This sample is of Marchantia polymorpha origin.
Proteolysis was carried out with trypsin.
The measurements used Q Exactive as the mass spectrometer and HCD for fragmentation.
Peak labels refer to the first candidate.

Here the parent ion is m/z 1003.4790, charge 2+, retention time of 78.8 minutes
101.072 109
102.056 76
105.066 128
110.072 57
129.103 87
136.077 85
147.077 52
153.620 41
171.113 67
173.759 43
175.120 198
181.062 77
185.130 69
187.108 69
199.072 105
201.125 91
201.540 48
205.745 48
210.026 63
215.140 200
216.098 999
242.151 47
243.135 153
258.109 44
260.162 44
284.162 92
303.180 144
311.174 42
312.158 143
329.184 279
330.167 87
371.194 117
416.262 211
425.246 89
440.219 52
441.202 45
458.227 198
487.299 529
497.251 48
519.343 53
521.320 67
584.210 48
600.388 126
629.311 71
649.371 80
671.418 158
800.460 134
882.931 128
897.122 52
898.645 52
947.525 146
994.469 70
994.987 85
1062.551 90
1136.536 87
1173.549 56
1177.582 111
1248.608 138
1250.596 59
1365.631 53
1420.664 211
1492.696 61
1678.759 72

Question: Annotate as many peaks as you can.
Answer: 175.120 = y1 +R, 303.180 = y2 +Q, 416.262 = y3 +L, 487.299 = y4 +A, 600.388 = y5 +I, 671.418 = y6 +A, 800.460 = y7 +E, 947.525 = y8 +F, 1062.551 = y9 +D, 1177.582 = y10 +D, 1248.608 = y11 +A, 1420.664 = y13 +GD, 216.098 = b2 +SQ, 329.184 = b3 +L, 458.227 = b4 +E, 199.072 = b2-NH3, 311.174 = b3-H2O, 312.158 = b3-NH3, 440.219 = b4-H2O, 441.202 = b4-NH3, 994.469 = p-H2O++, 185.130 = int(AI), 215.140 = int(LE-CO), 242.151 = int(QL), 243.135 = int(LE), 258.109 = int(EQ), 371.194 = int(QLE), 101.072 = imm Q, 102.056 = imm E

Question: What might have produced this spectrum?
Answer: SQLEQGDADDFEAIALQR
Est. probability: 0.99
Next best: none in contention

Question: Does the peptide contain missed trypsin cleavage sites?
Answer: It has none.

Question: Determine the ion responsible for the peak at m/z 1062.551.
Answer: Peak at m/z 1062.551, assigned y9: the last 9 residues (DFEAIALQR), charge 1+.

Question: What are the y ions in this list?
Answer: y1, y2, y3, y4, y5, y6, y7, y8, y9, y10, y11 and y13.

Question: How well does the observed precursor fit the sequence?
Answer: Calc. m/z 1003.4767, error +2.3 ppm.